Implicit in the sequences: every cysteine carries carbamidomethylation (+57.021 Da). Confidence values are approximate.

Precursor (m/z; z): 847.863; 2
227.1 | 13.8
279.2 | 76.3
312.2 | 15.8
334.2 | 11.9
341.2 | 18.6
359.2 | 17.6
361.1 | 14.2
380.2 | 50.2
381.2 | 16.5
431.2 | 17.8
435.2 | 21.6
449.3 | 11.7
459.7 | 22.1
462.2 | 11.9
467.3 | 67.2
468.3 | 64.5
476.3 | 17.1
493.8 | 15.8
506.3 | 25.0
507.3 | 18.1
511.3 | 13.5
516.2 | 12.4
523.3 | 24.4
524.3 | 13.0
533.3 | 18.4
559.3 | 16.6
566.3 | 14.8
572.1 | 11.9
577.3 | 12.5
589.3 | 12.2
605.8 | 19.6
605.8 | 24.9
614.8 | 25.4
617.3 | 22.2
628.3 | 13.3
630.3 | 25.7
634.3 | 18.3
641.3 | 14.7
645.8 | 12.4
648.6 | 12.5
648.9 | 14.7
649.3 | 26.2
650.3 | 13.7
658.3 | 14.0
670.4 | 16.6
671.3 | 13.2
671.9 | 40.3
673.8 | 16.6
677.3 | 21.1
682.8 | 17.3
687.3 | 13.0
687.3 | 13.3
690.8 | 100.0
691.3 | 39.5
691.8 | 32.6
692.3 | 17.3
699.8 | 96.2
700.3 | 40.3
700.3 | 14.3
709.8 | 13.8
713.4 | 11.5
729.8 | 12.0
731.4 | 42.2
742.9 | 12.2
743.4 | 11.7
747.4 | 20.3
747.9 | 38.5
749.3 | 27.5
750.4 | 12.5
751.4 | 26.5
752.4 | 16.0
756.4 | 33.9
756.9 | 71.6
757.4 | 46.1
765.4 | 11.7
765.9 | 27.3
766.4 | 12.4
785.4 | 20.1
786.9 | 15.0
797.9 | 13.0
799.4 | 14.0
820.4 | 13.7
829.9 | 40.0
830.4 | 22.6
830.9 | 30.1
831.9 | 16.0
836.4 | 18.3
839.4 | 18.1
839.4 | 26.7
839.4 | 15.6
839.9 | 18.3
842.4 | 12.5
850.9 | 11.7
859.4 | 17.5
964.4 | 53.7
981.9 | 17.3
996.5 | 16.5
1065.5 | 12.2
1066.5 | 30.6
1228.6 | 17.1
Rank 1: KDDFQDSQTYSTIM(ox)
How sure: very high
Mods: oxidation on M14
Protein: Meiotic sister chromatid recombination protein 1 (MSC1, Q03104)
Protein positions: 409-422
Protein's organism: Saccharomyces cerevisiae
Measured neutral mass: 1693.711 Da
Peptide ends: one end was not made by the enzyme
Residues whose order the peaks leave open: K1-D3, I13-M14
Fragment ions:
  279.2 y2+ +IM(ox)
  380.2 y3+ +T
  467.3 y4+ +S
  630.3 y5+ +Y
  731.4 y6+ +T
  859.4 y7+ +Q
  359.2 b3+ +KDD
  506.3 b4+ +F
  634.3 b5+ +Q
  749.3 b6+ +D
  836.4 b7+ +S
  964.4 b8+ +Q
  1065.5 b9+ +T
  1228.6 b10+ +Y
  449.3 y4-H2O+
  713.4 y6-H2O+
  842.4 y7-NH3+
  227.1 b2-NH3+
  341.2 b3-H2O+
  617.3 b5-NH3+
  381.2 y3+ 13C
  750.4 b6+ 13C

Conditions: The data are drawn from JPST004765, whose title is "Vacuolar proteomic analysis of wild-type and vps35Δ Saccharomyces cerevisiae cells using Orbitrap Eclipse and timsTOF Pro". Source species: Saccharomyces cerevisiae. Label-free proteomics of vacuoles isolated from wild-type and vps35Δ (retromer-deficient) Saccharomyces cerevisiae BY4741 cells harvested at stationary phase. The aim is to identify retromer cargoes that accumulate on vacuoles when retromer fails and that promote vacuolar membrane curvature linked to lipid droplet degradation. Recorded for this sample: strain: BY4741; material: isolated vacuoles; genotype: vps35 deletion; time: stationary phase. The proteins underwent trypsin digestion. Fragments were measured at unit resolution, so match them within 0.5 m/z.